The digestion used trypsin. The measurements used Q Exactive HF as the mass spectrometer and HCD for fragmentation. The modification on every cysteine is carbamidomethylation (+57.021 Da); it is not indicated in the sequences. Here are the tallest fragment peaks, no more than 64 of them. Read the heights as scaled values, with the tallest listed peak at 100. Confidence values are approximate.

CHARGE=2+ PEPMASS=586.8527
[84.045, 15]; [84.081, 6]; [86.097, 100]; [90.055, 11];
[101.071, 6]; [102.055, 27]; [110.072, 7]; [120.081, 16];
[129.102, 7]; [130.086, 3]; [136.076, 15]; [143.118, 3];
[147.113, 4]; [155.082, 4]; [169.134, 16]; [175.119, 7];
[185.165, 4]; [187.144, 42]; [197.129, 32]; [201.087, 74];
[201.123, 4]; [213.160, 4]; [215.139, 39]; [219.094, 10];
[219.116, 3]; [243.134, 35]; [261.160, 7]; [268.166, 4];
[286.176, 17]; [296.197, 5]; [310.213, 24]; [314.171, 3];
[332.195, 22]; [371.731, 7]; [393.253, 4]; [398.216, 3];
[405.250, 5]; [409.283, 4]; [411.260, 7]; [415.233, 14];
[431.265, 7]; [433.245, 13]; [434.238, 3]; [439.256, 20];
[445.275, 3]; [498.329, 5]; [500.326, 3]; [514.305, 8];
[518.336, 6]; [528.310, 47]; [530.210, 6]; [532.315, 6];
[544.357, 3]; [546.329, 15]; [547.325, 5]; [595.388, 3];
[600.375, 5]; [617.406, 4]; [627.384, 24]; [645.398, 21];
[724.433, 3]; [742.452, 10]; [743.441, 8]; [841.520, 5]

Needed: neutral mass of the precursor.
It is 1171.691 Da, since (m/z − 1.00728) × 2 gives that value.

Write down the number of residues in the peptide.
The peptide has 11 residues.

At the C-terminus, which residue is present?
A, alanine.

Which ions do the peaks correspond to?
immonium E-H2O = 84.045, immonium L/I = 86.097, y1 = 90.055, immonium E = 102.055, immonium F = 120.081, internal-LV-CO = 185.165, a2 = 187.144, b2-H2O = 197.129, y2-H2O = 201.087, internal-LV = 213.160, b2 = 215.139, internal-LE = 243.134, internal-FL = 261.160, b3-H2O = 268.166, b3 = 286.176, internal-VPV = 296.197, internal-LVP = 310.213, y3-H2O = 314.171, internal-LAF = 332.195, a4 = 405.250, internal-LVPV = 409.283, b4-H2O = 415.233, internal-AFLV = 431.265, b4 = 433.245, internal-PVLE = 439.256, a5 = 518.336, b5 = 546.329, a6 = 617.406, b6-H2O = 627.384, b6 = 645.398, b7-H2O = 724.433, b7 = 742.452, b8 = 841.520

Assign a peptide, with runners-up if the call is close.
TLAFLVPVLEA (high)

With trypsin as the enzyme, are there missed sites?
None.